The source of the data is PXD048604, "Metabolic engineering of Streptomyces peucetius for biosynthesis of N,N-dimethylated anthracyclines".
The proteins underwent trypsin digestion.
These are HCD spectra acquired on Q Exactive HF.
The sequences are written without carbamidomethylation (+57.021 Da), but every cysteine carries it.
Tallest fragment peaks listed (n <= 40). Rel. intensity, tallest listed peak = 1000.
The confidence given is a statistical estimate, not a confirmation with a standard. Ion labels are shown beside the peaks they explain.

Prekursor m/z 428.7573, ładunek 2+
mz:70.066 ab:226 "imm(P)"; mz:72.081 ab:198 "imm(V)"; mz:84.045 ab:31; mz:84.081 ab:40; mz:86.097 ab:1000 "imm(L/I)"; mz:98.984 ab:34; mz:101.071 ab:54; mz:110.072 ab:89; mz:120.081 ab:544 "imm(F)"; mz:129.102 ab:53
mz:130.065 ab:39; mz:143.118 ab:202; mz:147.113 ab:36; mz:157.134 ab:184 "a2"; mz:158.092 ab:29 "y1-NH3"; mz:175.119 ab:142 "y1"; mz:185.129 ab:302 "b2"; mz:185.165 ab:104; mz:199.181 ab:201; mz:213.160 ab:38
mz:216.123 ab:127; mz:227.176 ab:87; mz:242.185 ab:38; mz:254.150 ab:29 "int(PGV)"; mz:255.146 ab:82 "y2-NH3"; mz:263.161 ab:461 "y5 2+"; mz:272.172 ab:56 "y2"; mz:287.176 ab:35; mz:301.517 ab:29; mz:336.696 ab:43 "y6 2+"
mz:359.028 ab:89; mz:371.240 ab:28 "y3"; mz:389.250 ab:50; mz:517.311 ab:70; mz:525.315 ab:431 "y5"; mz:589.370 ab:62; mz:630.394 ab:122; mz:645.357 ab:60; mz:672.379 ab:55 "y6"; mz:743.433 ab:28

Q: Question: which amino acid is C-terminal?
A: Arginine [R].

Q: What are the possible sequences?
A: IAFPGVPR
Chance of being right: 0.99

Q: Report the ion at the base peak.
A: The identity of the m/z 86.097 peak is imm(L/I): the immonium ion of leucine or isoleucine.

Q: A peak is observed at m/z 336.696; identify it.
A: The peak at m/z 336.696 belongs to y6 2+, i.e. the last 6 residues (FPGVPR), charge 2+.